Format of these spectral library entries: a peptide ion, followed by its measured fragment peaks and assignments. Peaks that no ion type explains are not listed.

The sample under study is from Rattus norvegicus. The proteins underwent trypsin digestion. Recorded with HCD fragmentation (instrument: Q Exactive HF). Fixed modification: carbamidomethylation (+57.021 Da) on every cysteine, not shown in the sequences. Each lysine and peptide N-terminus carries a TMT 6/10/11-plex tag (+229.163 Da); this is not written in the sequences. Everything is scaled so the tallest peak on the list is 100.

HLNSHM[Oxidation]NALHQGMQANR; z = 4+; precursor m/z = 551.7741
-----
101.072/7 (immonium Q)
110.072/44 (immonium H)
112.088/3 (immonium R-NH3)
158.093/4 (y1-NH3)
175.119/10 (y1)
230.171/6 (tag ion)
360.200/4 (y3)
367.230/5 (b1)
471.227/7 (y8++)
510.256/3 (b11+++)
519.257/100 (y9-NH3++)
540.267/6 (b7++)
575.785/13 (b8++)
594.357/4 (b3)
619.300/5 (y5)
676.322/20 (y6)
681.387/5 (b4)
787.356/4 (y7-NH3)
804.377/11 (y7)
941.433/4 (y8)
-----
Chance of being right: 0.99

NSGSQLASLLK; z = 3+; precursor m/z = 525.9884
-----
230.170/38 (tag ion)
376.276/100 (y1)
488.266/13 (b3)
489.361/70 (y2)
575.298/11 (b4)
602.445/11 (y3)
675.361/14 (a5)
689.478/28 (y4)
703.358/58 (b5)
816.445/10 (b6)
956.493/13 (b8-H2O)
-----
Chance of being right: 0.99

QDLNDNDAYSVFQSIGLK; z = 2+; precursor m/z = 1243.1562
-----
230.170/42 (tag ion)
330.234/8 (a1)
358.229/29 (b1)
376.277/67 (y1)
473.256/68 (b2)
489.361/19 (y2)
546.382/100 (y3)
586.341/22 (b3)
659.467/23 (y4)
700.385/18 (b4)
746.499/41 (y5)
815.411/66 (b5)
874.556/21 (y6)
929.459/12 (b6)
1021.626/40 (y7)
1044.481/62 (b7)
1115.515/23 (b8)
1120.698/11 (y8)
1207.728/24 (y9)
1234.161/22 (prec-H2O++)
1234.639/70 (prec-NH3++)
1278.580/22 (b9)
1347.605/6 (b10-H2O)
1365.617/12 (b10)
1370.793/12 (y10)
1441.828/33 (y11)
1446.675/9 (b11-H2O)
1447.661/8 (b11-NH3)
1464.685/17 (b11)
1611.746/11 (b12)
1670.891/20 (y13)
1739.806/10 (b13)
1939.936/6 (b15)
-----
Chance of being right: 0.99